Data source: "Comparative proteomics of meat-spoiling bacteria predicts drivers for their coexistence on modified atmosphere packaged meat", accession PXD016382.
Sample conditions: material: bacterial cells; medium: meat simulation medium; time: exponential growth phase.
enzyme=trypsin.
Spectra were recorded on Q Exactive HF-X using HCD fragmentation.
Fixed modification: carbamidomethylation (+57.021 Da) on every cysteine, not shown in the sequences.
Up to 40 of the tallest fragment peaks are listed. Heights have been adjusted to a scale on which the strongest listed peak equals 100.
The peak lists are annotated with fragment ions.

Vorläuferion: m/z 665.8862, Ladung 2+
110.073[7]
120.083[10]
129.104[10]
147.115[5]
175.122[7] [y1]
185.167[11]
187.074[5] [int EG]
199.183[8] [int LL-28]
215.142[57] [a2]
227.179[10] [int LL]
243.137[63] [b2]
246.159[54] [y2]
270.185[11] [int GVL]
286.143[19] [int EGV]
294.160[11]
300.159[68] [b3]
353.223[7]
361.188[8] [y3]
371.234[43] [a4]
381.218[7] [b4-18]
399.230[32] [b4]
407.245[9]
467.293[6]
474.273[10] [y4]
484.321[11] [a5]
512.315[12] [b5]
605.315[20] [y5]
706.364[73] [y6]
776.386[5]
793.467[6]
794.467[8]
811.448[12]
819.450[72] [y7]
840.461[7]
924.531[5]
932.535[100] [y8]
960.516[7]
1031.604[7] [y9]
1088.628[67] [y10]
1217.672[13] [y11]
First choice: IEGVLLTMLDAR
P(correct): 0.99
Modifications: none
Calculated mass: 1329.7326 Da
Mass error: +18.9 ppm
Share of listed intensity explained: 86%
Backbone bonds with an ion: 11 of 11
Measured neutral mass: 1329.758 Da
Order taken from the database: none